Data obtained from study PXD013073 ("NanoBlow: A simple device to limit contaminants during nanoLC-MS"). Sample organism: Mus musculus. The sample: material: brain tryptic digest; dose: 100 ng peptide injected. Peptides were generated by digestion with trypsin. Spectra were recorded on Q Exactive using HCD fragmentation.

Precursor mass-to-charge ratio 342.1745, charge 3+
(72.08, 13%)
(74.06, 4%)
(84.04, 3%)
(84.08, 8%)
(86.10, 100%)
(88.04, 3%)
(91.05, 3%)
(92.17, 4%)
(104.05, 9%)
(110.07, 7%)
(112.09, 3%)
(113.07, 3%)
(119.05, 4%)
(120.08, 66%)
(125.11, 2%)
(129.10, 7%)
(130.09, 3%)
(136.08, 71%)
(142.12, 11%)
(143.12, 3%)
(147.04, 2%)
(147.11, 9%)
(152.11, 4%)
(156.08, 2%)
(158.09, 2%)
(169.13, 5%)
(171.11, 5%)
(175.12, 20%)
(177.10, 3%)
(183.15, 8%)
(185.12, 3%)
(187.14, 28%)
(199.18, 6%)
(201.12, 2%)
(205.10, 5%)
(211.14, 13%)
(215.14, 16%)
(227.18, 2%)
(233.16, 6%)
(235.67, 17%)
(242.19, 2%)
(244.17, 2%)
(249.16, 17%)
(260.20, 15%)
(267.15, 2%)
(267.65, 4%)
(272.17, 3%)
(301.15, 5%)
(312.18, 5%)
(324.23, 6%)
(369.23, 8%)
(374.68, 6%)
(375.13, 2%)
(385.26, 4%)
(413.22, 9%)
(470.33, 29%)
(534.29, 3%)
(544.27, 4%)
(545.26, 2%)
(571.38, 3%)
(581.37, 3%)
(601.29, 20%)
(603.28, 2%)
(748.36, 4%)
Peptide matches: {"YIFGMTHR": "99%"}
Modifications: none
Bond coverage: 6 of 7
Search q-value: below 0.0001
From protein: NADH dehydrogenase [ubiquinone] 1 alpha subcomplex subunit 9, mitochondrial (Ndufa9, Q9DC69)
Organism: Mus musculus
Observed mass: 1023.502 Da
Peak identities: [(175.12, "y1"), (312.18, "y2"), (413.22, "y3"), (544.27, "y4"), (601.29, "y5"), (301.15, "y5++"), (748.36, "y6"), (374.68, "y6++"), (158.09, "y1-NH3"), (249.16, "a2"), (177.10, "int(FG-CO)"), (205.10, "int(FG)"), (74.06, "imm. T"), (86.10, "imm. L/I"), (104.05, "imm. M"), (110.07, "imm. H"), (112.09, "imm. R-NH3"), (120.08, "imm. F"), (136.08, "imm. Y")]